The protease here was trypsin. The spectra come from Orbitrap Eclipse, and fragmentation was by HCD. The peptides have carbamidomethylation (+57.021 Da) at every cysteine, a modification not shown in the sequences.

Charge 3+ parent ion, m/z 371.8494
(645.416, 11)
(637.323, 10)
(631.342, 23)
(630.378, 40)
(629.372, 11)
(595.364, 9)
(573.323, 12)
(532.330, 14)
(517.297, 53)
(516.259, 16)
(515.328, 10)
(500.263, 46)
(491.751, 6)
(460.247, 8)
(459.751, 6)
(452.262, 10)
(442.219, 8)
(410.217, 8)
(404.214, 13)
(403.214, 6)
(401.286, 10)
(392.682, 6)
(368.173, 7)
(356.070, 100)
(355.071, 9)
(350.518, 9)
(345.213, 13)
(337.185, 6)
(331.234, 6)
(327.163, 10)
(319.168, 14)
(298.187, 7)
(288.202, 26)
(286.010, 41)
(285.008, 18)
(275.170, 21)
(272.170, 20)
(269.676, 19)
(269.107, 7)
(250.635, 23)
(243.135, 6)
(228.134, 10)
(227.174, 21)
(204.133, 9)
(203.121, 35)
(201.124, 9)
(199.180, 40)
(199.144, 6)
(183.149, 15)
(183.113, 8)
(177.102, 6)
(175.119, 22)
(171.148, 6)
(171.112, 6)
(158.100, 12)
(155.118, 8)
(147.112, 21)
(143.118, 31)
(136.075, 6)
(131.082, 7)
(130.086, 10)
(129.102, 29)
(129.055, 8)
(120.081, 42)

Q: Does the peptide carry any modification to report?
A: Yes. To report: oxidation on M4.

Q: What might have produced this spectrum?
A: MVVM(ox)HPMPR (confidence 0.99)

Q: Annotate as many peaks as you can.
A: {"175.119": "y1", "203.121": "a2", "250.635": "y4²⁺", "272.170": "y2", "319.168": "y5²⁺", "350.518": "precursor-CH4SO³⁺", "392.682": "y6²⁺", "403.214": "y3", "410.217": "y7-CH4SO²⁺", "442.219": "y7²⁺", "459.751": "y8-CH4SO²⁺", "491.751": "y8²⁺", "500.263": "y4", "637.323": "y5"}